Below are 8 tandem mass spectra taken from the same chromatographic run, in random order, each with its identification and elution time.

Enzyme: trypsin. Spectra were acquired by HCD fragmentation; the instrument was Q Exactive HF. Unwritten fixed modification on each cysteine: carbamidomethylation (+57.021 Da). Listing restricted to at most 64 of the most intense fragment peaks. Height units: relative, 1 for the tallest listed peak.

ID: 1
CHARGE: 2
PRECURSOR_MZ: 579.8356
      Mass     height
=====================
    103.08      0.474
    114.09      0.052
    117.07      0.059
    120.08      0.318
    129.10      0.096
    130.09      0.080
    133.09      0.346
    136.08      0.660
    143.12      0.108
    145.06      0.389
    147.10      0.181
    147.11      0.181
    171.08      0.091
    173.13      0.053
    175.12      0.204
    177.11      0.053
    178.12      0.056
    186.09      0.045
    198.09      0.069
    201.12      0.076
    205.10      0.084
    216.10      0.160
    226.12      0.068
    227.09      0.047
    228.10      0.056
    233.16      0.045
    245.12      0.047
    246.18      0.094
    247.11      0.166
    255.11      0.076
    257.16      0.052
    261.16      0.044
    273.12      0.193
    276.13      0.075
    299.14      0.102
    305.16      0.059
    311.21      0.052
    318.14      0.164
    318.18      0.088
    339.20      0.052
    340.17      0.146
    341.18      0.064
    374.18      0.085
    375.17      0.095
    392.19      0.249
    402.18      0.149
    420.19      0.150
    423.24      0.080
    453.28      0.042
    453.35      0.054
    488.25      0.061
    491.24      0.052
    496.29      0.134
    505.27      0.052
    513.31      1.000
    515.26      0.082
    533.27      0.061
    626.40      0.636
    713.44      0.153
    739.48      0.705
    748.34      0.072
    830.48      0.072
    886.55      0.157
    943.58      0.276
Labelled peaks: 513.31 y(5); 739.48 y(7); 626.40 y(6); 145.06 b(2); 120.08 imm. F; 943.58 y(9); 392.19 a(5); 175.12 y(1); 273.12 b(4); 216.10 b(3); 886.55 y(8); 420.19 b(5); 402.18 b(5)-18; 496.29 y(5)-17; 318.18 internal-GFI; 205.10 internal-GF; 515.26 b(6)-18; 255.11 b(4)-18; 276.13 internal-AGF; 198.09 b(3)-18; 226.12 internal-PGA; 533.27 b(6); 117.07 a(2); 339.20 internal-LPGA; 245.12 a(4); 233.16 internal-FI-28; 186.09 internal-GAG; 261.16 internal-FI
Suggested sequence: SGAGFILPGAIR, probability 99%
Retention time: 42.9 min

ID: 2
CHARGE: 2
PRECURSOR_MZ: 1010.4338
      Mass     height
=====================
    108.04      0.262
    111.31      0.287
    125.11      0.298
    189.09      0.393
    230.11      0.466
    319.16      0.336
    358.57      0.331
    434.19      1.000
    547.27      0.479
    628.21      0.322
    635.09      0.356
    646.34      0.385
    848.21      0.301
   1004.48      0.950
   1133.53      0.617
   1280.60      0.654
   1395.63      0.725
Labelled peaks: 434.19 y(4); 1004.48 y(10); 1395.63 y(13); 1280.60 y(12); 1133.53 y(11); 547.27 y(5); 189.09 b(2); 646.34 y(6); 319.16 y(3)
Suggested sequence: TSTDGYDFEASEAVIDGDK, probability 99%
Retention time: 40.1 min

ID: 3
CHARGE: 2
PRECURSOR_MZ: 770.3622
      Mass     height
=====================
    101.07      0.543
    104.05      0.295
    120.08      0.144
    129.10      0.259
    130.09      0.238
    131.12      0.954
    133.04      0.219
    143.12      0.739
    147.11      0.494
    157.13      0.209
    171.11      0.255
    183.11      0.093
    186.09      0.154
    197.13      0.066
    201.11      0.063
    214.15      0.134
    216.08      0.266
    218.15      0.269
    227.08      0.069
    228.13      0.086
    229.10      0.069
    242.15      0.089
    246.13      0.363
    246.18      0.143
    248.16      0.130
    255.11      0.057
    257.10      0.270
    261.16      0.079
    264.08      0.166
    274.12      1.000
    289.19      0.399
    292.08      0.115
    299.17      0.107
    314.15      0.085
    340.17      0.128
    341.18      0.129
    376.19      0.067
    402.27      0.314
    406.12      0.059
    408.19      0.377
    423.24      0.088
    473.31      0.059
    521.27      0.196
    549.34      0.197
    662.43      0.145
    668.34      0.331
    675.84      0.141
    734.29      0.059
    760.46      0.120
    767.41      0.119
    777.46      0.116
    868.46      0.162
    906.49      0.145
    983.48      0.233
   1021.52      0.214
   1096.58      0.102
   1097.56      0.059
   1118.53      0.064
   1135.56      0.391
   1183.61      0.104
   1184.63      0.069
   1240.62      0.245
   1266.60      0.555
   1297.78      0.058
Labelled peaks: 274.12 b(2); 1266.60 y(11); 147.11 y(1); 289.19 y(3); 1135.56 y(10); 246.13 a(2); 402.27 y(4); 104.05 imm. M; 218.15 y(2); 129.10 y(1)-18; 130.09 y(1)-17; 133.04 imm. C(cam); 1021.52 y(9); 549.34 y(5); 662.43 y(6); 906.49 y(8); 120.08 imm. F; 777.46 y(7); 376.19 internal-DLF; 1118.53 y(10)-17; 406.12 internal-CMN
Suggested sequence: LCMNDEDLFLAAK, probability 99%
Retention time: 46.2 min

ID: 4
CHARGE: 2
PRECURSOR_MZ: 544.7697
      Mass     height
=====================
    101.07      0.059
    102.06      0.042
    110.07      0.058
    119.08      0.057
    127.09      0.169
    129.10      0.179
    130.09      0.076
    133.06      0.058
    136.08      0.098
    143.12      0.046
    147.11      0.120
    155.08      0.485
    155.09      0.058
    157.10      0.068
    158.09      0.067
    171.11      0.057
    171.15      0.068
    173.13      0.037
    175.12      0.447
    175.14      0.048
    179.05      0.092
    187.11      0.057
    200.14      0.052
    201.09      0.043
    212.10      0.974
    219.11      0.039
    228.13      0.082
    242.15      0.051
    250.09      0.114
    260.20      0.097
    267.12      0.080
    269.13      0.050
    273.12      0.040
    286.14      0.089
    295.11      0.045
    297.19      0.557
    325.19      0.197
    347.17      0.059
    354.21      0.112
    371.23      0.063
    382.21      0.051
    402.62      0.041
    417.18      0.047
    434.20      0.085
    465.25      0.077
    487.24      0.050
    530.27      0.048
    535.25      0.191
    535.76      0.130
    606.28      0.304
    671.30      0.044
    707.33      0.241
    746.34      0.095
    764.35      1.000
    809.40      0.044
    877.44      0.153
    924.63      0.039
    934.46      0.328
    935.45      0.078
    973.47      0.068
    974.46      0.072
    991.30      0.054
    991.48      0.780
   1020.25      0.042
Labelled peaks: 764.35 y(8); 212.10 b(3); 991.48 y(11); 297.19 a(4); 155.08 b(2); 175.12 y(1); 934.46 y(10); 606.28 y(6); 707.33 y(7); 325.19 b(4); 535.25 y(5); 127.09 a(2); 877.44 y(9); 535.76 p-18(2+); 354.21 a(5); 746.34 y(8)-18; 434.20 y(4); 228.13 internal-GGL; 465.25 b(6)-18; 974.46 y(11)-17; 973.47 y(11)-18; 158.09 y(1)-17; 347.17 y(3); 171.11 internal-GL; 382.21 b(5); 487.24 y(11)-18(2+); 417.18 y(4)-17; 143.12 internal-GL-28; 273.12 y(2)-17
Suggested sequence: PGGLGTATSGDR, probability 99%
Retention time: 12.6 min

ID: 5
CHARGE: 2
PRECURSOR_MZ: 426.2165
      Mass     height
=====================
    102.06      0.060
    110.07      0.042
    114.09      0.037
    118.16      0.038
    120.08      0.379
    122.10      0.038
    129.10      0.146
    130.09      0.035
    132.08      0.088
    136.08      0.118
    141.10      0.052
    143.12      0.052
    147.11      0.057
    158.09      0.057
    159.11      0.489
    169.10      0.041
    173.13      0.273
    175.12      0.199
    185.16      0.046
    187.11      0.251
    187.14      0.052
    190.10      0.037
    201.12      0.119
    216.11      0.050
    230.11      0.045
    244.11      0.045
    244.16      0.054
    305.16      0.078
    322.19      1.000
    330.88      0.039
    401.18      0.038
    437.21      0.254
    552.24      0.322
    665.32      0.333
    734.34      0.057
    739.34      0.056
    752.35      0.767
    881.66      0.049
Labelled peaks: 322.19 y(2); 752.35 y(6); 159.11 a(2); 120.08 imm. F; 665.32 y(5); 552.24 y(4); 173.13 internal-SL-28; 437.21 y(3); 187.11 b(2); 175.12 y(1); 201.12 internal-SL; 305.16 y(2)-17; 158.09 y(1)-17; 734.34 y(6)-18; 169.10 b(2)-18
Suggested sequence: VSLDDFR, probability 99%
Retention time: 33.1 min

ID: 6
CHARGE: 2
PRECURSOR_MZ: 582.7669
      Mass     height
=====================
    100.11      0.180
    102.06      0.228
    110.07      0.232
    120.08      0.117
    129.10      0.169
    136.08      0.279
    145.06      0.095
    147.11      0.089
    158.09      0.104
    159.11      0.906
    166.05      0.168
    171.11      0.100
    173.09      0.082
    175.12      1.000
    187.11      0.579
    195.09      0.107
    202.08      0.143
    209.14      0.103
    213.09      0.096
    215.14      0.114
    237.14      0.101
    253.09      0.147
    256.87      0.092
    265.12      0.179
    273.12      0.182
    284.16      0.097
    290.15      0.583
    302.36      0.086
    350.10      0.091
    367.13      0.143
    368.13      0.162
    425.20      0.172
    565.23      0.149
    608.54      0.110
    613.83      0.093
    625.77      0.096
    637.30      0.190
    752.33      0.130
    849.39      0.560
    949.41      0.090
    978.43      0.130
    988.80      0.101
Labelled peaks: 175.12 y(1); 159.11 a(2); 187.11 b(2); 849.39 y(7); 136.08 imm. Y; 102.06 imm. E; 637.30 y(5); 425.20 y(7)(2+); 978.43 y(8); 752.33 y(6); 158.09 y(1)-17; 213.09 internal-PD
Suggested sequence: SVEPDANYNR, probability 99%
Retention time: 13.8 min

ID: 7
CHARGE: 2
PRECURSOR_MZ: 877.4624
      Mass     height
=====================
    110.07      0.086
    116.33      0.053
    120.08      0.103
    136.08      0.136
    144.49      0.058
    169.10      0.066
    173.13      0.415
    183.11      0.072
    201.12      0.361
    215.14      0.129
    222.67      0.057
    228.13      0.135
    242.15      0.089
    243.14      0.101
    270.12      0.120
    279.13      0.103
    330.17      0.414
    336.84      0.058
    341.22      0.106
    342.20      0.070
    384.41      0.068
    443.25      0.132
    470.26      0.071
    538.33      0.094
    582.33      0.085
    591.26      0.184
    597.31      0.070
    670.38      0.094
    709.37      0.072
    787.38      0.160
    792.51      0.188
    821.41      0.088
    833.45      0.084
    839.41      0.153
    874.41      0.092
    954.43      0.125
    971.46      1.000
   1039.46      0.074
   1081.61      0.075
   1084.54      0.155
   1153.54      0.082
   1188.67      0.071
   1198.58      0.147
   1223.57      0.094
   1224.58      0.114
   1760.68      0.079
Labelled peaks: 971.46 y(9); 173.13 a(2); 330.17 b(3); 201.12 b(2); 591.26 y(5); 787.38 y(7); 1084.54 y(10); 1198.58 y(11); 136.08 imm. Y; 228.13 internal-LN; 443.25 b(4); 215.14 internal-EL-28; 954.43 y(9)-17; 270.12 y(2); 341.22 internal-LLN; 243.14 internal-EL; 538.33 b(5)-18; 670.38 b(6); 874.41 y(8); 110.07 imm. H; 183.11 b(2)-18; 470.26 internal-ELLN; 342.20 internal-VEL
Suggested sequence: TVELLNIPSPVGYTHN, probability 99%
Retention time: 48.9 min

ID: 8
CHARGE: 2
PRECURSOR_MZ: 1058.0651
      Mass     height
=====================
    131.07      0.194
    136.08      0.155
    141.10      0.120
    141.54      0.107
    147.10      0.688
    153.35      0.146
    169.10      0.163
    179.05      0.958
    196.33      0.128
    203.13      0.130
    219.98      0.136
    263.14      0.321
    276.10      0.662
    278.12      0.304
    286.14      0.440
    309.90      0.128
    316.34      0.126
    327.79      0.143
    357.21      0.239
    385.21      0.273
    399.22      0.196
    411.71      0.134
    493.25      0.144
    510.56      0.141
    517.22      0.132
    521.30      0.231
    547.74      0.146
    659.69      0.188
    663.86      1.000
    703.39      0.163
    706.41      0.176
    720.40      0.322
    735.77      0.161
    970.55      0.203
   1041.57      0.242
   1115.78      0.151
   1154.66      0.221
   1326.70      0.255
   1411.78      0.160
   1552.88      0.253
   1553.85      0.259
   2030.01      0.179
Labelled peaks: 663.86 b(14)(2+); 179.05 y(1); 286.14 internal-LGD; 720.40 b(15)(2+); 278.12 y(2); 385.21 internal-GLDV; 1326.70 b(14); 1552.88 b(16); 1041.57 b(11); 521.30 b(11)(2+); 1154.66 b(12); 970.55 b(10); 399.22 internal-LGDL; 703.39 b(7); 493.25 b(5)
Suggested sequence: LGANHPIGPLALGDLIGLDVC, probability 99%
Retention time: 51.2 min